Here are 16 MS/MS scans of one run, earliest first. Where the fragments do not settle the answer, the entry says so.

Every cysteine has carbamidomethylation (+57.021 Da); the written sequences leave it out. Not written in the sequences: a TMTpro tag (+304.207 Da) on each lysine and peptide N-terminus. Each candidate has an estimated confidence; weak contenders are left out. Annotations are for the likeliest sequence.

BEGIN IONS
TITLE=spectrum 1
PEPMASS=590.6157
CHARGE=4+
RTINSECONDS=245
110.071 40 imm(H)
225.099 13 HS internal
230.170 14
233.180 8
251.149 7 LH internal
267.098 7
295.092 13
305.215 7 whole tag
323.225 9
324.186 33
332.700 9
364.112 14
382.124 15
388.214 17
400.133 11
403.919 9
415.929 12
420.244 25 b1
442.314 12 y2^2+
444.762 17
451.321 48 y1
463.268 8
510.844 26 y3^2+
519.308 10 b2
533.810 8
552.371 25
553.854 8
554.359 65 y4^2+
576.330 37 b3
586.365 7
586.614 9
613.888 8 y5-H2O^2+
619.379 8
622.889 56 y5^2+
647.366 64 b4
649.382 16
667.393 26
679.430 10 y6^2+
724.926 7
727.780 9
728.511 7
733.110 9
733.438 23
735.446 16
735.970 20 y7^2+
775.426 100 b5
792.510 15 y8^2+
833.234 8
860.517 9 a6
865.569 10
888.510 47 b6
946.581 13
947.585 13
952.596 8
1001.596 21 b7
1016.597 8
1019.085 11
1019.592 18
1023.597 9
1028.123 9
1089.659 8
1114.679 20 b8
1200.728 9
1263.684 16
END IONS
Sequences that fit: {"DVGAQILLHSHKK as its M+1 isotope": "99%"}

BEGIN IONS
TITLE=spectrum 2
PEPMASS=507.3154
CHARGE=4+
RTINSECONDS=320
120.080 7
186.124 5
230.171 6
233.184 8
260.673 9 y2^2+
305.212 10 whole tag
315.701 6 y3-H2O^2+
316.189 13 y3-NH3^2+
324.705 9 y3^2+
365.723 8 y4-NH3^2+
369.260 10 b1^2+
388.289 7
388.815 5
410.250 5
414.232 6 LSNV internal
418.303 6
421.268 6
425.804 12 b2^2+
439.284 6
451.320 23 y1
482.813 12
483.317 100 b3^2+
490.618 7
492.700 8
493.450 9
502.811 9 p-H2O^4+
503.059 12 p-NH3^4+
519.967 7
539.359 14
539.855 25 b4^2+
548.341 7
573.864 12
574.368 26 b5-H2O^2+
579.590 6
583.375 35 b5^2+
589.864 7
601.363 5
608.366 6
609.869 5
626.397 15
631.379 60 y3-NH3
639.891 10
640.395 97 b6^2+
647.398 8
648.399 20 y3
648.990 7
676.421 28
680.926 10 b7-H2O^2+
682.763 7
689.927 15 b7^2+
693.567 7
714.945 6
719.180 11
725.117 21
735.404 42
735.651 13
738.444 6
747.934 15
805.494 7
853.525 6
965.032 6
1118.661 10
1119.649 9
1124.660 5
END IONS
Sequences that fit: {"KLDLSNVQS(-h2o)K": "90%"}

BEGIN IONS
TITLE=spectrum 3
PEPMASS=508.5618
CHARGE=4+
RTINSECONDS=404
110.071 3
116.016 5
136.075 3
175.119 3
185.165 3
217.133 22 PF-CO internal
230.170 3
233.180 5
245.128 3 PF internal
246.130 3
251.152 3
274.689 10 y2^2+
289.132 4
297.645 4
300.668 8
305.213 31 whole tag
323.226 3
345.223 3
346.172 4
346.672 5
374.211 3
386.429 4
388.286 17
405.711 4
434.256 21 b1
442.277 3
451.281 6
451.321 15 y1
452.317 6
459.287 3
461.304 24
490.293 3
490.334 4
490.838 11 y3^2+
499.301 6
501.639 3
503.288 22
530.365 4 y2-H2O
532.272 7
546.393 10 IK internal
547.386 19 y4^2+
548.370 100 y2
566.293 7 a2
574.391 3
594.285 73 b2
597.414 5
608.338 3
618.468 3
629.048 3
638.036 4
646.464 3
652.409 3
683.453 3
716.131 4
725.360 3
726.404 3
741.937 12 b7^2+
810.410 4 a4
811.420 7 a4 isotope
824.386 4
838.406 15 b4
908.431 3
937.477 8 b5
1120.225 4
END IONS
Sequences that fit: {"ECPFVIKPK as its M+1 isotope": "99%"}

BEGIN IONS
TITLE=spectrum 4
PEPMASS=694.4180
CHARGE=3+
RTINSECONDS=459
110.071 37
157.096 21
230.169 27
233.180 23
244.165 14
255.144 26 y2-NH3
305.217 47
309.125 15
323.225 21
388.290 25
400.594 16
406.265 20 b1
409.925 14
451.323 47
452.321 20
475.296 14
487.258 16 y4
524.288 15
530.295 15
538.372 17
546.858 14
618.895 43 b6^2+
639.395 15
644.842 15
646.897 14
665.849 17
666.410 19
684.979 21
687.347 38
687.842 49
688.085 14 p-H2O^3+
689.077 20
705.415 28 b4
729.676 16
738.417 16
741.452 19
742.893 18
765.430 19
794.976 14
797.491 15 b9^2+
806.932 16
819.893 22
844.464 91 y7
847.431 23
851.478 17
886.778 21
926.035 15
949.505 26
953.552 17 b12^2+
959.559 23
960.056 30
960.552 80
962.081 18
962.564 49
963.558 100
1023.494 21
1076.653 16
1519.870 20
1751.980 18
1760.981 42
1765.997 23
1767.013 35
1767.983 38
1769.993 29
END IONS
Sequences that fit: {"TGLEVKPFITNPR as its M+1 isotope": "35%"}

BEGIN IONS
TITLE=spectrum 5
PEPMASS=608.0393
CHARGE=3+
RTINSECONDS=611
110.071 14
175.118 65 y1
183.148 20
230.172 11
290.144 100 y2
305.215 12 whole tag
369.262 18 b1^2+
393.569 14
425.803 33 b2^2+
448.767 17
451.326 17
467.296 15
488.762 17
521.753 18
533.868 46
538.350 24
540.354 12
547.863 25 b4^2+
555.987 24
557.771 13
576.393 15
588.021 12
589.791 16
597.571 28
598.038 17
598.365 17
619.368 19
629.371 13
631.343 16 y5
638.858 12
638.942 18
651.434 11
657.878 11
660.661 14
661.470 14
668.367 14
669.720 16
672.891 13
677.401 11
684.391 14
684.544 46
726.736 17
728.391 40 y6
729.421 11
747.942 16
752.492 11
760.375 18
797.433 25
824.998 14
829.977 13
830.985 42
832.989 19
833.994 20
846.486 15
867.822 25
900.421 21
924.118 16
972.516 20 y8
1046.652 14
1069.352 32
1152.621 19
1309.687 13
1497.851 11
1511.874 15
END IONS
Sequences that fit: {"KLPFPIIDDR": "99%"}

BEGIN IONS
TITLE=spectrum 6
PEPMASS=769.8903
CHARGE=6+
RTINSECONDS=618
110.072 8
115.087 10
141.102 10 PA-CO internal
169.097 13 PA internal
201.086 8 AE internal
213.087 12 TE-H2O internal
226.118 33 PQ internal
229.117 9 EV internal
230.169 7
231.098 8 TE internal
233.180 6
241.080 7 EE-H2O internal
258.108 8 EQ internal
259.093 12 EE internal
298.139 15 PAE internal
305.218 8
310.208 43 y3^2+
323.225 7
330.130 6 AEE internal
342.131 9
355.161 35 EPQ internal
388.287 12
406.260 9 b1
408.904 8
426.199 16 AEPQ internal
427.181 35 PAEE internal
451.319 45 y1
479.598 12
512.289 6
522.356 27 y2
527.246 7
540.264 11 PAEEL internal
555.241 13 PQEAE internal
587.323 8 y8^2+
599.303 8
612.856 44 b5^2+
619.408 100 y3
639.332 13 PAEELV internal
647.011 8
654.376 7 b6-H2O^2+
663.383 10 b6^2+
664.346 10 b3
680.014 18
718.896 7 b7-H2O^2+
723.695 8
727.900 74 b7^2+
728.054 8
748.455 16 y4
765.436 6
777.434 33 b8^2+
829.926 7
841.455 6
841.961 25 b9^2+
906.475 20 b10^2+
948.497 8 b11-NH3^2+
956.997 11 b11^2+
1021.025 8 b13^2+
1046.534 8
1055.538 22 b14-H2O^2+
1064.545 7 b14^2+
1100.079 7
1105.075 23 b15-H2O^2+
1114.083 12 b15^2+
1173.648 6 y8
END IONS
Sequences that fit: {"TEEQKTEVEETAGSVPAEELVEMDAEPQEAEPAK as its M+1 isotope": "99%"}

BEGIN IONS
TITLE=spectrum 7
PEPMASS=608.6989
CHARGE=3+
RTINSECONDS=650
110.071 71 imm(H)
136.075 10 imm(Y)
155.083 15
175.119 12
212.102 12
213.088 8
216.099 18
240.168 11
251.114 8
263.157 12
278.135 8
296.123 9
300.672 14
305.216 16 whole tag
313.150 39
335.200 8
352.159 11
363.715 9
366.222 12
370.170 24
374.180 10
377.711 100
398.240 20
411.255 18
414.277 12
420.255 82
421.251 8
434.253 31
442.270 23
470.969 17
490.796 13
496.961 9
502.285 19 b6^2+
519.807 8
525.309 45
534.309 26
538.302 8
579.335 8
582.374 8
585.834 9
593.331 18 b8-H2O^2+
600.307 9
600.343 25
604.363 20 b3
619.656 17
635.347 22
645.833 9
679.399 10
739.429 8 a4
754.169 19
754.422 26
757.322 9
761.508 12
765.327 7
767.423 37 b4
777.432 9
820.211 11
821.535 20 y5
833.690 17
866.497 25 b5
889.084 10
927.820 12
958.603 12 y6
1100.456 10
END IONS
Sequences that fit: {"LADYVHSLGLK": "30%"}

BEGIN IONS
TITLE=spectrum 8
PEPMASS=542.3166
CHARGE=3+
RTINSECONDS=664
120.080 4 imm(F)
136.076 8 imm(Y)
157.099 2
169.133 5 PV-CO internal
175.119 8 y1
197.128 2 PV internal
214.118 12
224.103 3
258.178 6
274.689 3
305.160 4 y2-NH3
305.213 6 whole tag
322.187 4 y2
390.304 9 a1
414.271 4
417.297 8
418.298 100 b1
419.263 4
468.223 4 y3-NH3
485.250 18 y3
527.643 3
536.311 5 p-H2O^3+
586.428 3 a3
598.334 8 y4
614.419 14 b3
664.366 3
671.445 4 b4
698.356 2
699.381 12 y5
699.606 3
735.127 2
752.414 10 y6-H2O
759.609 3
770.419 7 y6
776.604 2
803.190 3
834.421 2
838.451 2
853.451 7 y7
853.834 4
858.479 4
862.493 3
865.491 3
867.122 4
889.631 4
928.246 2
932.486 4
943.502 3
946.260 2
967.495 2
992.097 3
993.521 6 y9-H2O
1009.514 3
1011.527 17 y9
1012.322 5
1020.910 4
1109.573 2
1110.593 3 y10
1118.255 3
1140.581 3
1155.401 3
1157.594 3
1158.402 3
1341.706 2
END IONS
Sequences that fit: {"LPVGTT(-h2o)ATLYFR": "75%", "LPVGT(-h2o)TATLYFR": "10%"}
Localization is not certain.

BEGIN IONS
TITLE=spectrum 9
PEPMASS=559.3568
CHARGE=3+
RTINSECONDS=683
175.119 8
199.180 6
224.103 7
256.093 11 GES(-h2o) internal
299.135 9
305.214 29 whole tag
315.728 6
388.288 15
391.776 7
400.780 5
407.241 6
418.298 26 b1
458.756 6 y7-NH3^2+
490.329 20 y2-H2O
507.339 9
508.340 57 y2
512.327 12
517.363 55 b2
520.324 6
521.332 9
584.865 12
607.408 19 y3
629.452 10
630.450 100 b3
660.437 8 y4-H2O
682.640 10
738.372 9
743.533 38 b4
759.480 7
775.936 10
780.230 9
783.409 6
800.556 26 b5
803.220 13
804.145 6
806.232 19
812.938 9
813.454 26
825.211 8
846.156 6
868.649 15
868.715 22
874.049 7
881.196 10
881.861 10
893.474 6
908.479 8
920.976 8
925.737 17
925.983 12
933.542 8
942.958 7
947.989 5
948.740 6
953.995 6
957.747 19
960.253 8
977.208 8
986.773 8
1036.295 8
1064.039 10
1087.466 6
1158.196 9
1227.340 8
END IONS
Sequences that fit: {"LVLLGES(-h2o)AVGK": "50%", "LVLLGE(-h2o)SAVGK": "30%"}
Localization is not certain.

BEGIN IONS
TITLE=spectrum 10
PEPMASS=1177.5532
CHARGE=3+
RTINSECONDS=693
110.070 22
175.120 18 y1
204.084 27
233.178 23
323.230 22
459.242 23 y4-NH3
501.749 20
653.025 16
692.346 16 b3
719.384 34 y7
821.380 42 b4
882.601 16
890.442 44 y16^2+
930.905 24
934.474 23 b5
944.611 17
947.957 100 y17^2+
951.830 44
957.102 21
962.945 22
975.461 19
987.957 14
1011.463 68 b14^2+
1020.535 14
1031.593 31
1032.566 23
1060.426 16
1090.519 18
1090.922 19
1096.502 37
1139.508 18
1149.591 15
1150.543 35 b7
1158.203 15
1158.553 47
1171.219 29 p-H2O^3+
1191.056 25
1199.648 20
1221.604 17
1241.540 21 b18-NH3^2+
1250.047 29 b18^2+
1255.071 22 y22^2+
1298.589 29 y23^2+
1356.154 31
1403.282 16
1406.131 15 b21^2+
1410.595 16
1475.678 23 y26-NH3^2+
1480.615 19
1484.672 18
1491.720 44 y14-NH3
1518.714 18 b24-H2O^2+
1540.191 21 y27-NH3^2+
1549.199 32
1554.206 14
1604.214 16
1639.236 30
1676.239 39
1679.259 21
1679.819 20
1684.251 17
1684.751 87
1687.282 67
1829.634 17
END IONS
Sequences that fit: {"EEEEISELQEDDRDQFSDQLASVGMLGR as its M+1 isotope": "90%"}

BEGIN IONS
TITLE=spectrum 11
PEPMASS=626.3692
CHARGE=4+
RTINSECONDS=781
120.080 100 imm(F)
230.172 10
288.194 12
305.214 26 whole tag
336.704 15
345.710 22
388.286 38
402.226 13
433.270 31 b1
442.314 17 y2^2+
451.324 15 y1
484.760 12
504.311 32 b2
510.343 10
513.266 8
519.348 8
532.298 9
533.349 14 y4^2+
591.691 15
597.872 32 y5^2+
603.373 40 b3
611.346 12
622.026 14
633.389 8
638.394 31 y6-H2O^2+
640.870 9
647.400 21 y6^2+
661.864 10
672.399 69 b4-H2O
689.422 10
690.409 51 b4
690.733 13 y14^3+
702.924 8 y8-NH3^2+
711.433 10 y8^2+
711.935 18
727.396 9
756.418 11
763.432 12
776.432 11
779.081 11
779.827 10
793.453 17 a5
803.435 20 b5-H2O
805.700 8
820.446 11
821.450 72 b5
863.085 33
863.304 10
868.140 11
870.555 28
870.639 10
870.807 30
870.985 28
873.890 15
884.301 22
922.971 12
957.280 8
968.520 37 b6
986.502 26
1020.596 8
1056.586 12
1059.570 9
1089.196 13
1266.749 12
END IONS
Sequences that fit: {"QAVSMFLGAVEE(-h2o)AKK": "75%", "QAVSMFLGAVE(-h2o)EAKK": "10%"}
Localization is not certain.

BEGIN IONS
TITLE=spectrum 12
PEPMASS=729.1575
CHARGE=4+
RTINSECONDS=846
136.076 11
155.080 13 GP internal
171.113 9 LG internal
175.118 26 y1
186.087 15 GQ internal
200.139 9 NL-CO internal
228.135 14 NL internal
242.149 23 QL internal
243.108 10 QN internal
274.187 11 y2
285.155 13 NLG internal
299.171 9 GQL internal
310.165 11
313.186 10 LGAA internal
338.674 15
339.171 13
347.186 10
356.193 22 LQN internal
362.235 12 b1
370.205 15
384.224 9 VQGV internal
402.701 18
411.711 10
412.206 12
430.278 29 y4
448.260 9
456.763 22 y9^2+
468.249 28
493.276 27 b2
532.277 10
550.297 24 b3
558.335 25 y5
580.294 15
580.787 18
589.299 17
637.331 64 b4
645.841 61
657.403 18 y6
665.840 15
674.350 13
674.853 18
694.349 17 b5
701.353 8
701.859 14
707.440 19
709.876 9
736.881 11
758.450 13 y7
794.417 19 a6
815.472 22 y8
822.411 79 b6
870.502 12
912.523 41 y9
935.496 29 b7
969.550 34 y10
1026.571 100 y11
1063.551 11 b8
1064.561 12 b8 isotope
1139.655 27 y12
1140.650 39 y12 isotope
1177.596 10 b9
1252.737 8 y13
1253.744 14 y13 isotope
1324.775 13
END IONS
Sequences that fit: {"GMGSGQLQNLGAAVAILGGPGTVQGVVR as its M+2 isotope": "99%"}

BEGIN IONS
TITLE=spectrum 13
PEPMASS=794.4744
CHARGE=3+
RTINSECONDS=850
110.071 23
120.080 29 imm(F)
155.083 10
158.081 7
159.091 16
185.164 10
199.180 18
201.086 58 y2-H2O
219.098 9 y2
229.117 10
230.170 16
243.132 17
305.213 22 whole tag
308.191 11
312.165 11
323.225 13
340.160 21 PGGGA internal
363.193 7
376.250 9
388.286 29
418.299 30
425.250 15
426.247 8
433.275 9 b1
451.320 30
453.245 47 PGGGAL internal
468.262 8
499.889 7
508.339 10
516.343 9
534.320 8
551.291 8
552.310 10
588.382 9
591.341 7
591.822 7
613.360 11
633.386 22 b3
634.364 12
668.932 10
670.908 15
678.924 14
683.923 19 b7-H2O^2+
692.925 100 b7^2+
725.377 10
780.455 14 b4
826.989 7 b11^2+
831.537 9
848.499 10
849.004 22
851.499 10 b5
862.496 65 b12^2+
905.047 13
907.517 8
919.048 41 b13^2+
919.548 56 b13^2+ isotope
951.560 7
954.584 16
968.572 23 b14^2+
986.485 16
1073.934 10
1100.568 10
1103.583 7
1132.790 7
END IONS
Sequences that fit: {"QSLFATKPGGGALVLLEA as its M+1 isotope": "99%"}

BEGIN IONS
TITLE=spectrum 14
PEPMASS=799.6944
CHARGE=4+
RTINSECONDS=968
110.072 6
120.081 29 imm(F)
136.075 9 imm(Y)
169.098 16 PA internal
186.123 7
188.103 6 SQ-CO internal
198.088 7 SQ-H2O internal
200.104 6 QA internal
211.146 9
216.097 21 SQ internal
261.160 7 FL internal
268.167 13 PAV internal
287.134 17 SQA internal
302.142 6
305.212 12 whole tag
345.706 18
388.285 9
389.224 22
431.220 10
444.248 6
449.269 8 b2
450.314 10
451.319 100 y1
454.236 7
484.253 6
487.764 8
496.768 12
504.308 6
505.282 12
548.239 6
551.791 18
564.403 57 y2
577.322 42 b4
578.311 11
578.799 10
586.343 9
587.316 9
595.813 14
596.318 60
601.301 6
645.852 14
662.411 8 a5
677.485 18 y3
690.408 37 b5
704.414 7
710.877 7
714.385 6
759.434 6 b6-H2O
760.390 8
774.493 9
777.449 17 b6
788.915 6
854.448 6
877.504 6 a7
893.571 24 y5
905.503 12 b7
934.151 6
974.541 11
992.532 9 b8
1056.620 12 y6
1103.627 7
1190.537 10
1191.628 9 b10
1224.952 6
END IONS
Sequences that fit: {"GSGALSQSQAVFLSSFPAVYSELLK as its M+1 isotope": "99%"}

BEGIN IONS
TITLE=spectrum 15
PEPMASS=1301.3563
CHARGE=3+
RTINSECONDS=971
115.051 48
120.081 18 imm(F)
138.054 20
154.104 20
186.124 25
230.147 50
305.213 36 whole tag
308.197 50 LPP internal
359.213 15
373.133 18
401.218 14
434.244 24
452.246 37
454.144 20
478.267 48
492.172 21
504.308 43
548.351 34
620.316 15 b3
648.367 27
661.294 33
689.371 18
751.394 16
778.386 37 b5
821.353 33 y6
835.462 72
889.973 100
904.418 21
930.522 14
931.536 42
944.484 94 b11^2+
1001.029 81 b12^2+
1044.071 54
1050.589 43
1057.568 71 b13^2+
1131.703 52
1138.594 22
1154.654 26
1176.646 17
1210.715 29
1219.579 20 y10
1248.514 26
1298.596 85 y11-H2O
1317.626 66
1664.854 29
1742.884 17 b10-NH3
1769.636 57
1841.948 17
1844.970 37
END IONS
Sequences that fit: {"AEDASKFELCQLLPLFLPPTTVPPECYR as its M+2 isotope": "90%"}

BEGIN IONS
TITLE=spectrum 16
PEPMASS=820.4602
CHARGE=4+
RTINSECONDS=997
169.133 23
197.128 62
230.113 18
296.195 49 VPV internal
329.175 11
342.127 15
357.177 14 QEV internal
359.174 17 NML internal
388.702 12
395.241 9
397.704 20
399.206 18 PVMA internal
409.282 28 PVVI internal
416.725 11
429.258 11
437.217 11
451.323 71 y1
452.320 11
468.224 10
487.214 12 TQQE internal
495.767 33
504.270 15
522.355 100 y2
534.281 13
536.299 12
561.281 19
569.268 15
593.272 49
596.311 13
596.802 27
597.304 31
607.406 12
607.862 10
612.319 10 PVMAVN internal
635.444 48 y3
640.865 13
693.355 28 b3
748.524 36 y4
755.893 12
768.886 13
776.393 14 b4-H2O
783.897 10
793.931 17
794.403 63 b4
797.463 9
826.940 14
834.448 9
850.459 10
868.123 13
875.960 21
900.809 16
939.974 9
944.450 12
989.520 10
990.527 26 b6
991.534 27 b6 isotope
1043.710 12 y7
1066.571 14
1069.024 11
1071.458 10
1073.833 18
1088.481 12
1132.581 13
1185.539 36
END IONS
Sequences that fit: {"DCLTPVMAVNMLTQQEVPVVILAK as its M+1 isotope": "90%"}

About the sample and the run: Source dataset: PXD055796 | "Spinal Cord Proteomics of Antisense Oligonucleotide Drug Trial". The sample under study is from Homo sapiens. The peptides result from digestion with trypsin. Fragmentation was carried out by HCD, with Orbitrap Astral as the instrument.